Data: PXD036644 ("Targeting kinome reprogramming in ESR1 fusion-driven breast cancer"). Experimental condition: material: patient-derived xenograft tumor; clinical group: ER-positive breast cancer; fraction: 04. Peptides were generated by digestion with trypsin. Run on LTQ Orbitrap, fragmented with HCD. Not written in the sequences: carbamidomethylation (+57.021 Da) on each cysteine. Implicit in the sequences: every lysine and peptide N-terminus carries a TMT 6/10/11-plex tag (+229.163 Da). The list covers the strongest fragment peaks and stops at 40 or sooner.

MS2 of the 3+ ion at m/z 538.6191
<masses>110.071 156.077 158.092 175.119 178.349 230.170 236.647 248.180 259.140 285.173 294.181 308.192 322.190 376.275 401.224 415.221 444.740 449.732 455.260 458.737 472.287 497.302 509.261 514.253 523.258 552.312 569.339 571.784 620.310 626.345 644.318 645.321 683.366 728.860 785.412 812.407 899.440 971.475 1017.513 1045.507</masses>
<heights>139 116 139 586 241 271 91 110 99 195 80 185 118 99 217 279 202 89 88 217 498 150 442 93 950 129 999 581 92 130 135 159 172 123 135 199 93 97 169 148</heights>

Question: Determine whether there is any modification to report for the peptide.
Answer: None to report.

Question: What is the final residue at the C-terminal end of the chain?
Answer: Arginine (R).

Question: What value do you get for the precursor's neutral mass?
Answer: From (m/z − 1.00728) × 3 we get 1612.835 Da.

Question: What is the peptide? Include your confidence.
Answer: RQEGESEPPVTR
Confidence: 99%
Alternative assignments: none in contention

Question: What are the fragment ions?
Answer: 569.339 is y(5); 523.258 is b(7)²⁺; 175.119 is y(1); 571.784 is b(8)²⁺; 472.287 is y(4); 415.221 is b(5)²⁺; 230.170 is whole tag; 458.737 is b(6)²⁺; 812.407 is b(5)-NH3; 285.173 is y(5)²⁺; 683.366 is b(4)-NH3; 1017.513 is a(7); 497.302 is b(2)-NH3; 1045.507 is b(7); 158.092 is y(1)-NH3; 785.412 is y(7); 626.345 is b(3)-NH3; 552.312 is y(5)-NH3; 322.190 is b(3)²⁺; 259.140 is y(2)-NH3; 971.475 is y(9); 514.253 is b(7)-H2O²⁺; 899.440 is b(6)-NH3; 620.310 is b(9)²⁺; 236.647 is y(4)²⁺; 449.732 is b(6)-H2O²⁺; 455.260 is y(4)-NH3; 294.181 is int(PPV)

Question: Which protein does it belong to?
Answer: tRNA (uracil-5-)-methyltransferase homolog A (TRMT2A, Q8IZ69, Homo sapiens), residues 156 to 167.